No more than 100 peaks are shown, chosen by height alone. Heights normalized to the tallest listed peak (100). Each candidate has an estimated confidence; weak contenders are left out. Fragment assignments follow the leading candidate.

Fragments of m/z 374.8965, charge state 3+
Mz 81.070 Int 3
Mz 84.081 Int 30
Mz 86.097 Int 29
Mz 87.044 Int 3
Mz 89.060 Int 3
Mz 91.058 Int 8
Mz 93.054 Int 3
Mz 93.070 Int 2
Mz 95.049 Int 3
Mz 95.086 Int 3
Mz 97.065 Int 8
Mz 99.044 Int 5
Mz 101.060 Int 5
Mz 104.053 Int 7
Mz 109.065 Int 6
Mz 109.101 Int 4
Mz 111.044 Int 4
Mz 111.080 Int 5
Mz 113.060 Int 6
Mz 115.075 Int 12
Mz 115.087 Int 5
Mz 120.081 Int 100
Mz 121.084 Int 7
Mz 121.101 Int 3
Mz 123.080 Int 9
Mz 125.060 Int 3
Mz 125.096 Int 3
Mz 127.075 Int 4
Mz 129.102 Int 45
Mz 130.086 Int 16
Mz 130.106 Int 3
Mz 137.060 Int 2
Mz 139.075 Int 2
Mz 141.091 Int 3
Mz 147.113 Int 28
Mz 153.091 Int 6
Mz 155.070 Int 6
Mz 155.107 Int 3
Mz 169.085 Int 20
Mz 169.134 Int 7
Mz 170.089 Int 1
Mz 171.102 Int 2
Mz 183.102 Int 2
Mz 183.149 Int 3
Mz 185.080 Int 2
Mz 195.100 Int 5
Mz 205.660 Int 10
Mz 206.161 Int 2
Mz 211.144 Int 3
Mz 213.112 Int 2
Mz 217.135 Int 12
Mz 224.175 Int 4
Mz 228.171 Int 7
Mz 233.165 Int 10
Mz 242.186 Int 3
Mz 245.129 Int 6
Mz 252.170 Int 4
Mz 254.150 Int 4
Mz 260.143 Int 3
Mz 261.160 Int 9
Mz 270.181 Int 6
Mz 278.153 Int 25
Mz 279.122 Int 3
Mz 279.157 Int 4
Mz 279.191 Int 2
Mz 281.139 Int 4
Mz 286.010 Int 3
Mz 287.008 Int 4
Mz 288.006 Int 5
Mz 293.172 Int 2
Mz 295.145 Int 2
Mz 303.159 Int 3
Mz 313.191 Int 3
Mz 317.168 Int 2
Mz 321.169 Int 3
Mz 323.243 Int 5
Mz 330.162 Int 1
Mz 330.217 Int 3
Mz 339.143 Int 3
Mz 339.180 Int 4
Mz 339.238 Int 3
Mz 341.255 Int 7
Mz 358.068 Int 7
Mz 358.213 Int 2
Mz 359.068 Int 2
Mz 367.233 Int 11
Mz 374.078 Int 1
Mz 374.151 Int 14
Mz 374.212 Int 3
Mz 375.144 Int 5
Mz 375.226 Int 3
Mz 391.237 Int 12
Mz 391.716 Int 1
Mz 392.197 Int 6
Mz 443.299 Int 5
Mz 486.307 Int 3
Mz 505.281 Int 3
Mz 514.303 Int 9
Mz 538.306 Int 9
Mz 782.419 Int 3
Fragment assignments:
147.113 → y1 +K
278.153 → y2 +M
391.237 → y3 +L
538.306 → y4 +F
782.419 → y6 +PF
391.716 → y6^2+
228.171 → b2 +VK
341.255 → b3 +L
129.102 → y1-H2O
130.086 → y1-NH3
260.143 → y2-H2O
211.144 → b2-NH3
323.243 → b3-H2O
358.213 → b6-NH3^2+
339.238 → internal-KLP
392.197 → internal-PFF
486.307 → internal-KLPF
505.281 → internal-LPFF
84.081 → imm. K-NH3
86.097 → imm. L/I
104.053 → imm. M
120.081 → imm. F
121.084 → imm. F iso1
130.106 → y1-H2O iso1
279.157 → y2 iso1
Suggested sequence: VKLPFFLMK 0.99
Elemental formula: C57H91N11O10S; Bond coverage: 6 of 8; Protein: Uncharacterized protein YGR237C (YGR237C, P50089); Position in protein: 499-507; Residues whose order the peaks leave open: V1-K2, P4-F5

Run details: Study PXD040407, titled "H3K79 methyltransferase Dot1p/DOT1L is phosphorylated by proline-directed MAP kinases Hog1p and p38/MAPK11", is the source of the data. Organism of origin: Saccharomyces cerevisiae. Recorded for this sample: material: purified Dot1p protein (gel band). Cleavage enzyme: trypsin. The mass spectrometer used for acquisition was Q Exactive HF.